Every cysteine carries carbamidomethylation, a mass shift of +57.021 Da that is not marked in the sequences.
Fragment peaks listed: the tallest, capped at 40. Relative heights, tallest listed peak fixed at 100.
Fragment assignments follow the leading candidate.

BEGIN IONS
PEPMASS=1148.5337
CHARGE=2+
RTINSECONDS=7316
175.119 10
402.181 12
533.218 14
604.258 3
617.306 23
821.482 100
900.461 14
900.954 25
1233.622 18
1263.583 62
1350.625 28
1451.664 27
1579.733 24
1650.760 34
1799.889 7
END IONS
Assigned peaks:
175.119,y1
402.181,b3
533.218,b4
1263.583,y12
1350.625,y13
1451.664,y14
1579.733,y15
1650.760,y16
Proposed peptide: ICQMLAQTSPQGYAGNCAAVR
ID confidence: likely
Lower-ranked matches: LCQMLAQTSPQGYAGNCAAVR (unlikely)
Mass alone cannot separate the I and L versions.
Measured neutral mass: 2295.053 Da

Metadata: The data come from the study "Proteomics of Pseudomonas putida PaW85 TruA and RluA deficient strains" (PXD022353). In terms of species, the sample is from Pseudomonas putida KT2440. Recorded for this sample: strain: PaW85 (KT2440 isogenic); material: whole cells; genotype: wild type; medium: M9 glucose + casamino acids; time: mid-log phase. Peptides were generated by digestion with trypsin. Data were collected on LTQ Orbitrap XL.